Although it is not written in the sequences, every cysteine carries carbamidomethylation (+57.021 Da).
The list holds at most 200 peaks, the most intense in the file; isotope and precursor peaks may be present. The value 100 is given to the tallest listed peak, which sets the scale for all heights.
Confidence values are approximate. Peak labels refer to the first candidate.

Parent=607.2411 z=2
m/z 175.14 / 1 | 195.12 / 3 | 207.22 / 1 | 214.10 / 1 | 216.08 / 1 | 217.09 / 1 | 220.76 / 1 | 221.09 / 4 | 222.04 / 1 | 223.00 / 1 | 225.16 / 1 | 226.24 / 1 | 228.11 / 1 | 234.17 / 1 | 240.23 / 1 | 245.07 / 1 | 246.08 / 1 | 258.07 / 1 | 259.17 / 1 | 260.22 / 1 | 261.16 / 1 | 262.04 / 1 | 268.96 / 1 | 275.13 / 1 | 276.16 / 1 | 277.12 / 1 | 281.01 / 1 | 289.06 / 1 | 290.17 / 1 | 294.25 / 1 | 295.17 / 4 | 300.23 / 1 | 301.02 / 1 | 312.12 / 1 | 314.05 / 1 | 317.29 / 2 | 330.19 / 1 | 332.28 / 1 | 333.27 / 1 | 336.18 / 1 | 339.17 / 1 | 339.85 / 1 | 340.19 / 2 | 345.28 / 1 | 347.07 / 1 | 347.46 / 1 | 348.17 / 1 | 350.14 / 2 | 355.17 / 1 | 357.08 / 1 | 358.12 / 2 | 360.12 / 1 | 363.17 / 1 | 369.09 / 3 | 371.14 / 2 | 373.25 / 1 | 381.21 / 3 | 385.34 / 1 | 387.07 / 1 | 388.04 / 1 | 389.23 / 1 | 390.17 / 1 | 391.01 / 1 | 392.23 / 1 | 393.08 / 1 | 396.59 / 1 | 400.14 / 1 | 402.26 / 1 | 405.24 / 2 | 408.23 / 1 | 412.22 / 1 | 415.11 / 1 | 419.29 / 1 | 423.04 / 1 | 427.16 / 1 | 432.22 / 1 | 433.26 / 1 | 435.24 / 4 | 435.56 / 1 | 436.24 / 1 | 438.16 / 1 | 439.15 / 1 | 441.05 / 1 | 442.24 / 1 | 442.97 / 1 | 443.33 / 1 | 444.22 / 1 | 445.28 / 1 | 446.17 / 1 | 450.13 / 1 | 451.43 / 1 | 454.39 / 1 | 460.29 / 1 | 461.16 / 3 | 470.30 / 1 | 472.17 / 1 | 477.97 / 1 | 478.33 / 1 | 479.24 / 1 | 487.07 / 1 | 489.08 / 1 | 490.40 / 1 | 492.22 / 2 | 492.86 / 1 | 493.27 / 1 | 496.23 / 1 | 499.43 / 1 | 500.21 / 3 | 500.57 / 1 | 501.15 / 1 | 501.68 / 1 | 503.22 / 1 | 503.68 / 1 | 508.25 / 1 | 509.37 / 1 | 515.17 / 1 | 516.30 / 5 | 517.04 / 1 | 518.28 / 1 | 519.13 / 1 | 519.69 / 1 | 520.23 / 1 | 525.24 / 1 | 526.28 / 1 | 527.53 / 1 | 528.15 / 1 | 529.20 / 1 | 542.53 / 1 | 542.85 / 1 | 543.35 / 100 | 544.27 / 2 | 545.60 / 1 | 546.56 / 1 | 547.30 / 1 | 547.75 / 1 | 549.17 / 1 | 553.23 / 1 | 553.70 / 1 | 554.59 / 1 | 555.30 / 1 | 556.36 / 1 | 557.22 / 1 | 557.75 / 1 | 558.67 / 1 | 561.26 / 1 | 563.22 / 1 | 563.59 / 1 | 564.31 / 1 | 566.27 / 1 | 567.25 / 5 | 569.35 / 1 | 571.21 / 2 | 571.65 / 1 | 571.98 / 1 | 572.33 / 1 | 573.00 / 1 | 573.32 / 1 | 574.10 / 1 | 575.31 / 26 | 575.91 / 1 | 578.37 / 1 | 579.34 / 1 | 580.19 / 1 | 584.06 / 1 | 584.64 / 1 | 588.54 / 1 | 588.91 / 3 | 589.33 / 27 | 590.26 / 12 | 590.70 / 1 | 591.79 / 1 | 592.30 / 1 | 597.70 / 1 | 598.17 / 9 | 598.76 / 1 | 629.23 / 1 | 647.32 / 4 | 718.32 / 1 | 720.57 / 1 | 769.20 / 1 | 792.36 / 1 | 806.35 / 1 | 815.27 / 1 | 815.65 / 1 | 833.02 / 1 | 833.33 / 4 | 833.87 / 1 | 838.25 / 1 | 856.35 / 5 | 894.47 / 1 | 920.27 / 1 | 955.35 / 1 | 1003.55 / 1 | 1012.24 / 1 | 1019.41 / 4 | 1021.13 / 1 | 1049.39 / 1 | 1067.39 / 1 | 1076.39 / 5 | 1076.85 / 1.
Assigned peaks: 195.12 (b2), 340.19 (b3-18), 358.12 (b3), 381.21 (y3), 567.25 (y5), 598.17 (parent-18^2), 647.32 (b6), 833.33 (b8), 856.35 (y8), 1019.41 (y9), 1076.39 (y10)
Proposed peptide: HGYSSDADSM(+15.99)K
Match confidence: 0.90
Chemical formula: C48H72N14O21S | Calculated mass: 1212.4717 Da | Precursor mass error: -3.4 ppm | Share of listed intensity explained: 13% | Cleavages seen: 5 of 10 | Source protein: Peptidase C14 caspase domain-containing protein (AB1Y20_017127, A0AB34IBU0) | Residues: 185-195 | Residues whose order the peaks leave open: S4-D6, A7-D8, S9-K11

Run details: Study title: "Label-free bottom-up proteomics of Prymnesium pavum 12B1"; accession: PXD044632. Sample organism: Prymnesium parvum. Recorded for this sample: strain: 12B1; material: lyophilized cell pellet; extract: tryptic peptides (urea/SDS lysate). Proteins were subjected to digestion with trypsin. Mass spectrometer Orbitrap Fusion, fragmentation CID. MS2 resolution: low (0.5 m/z tolerance).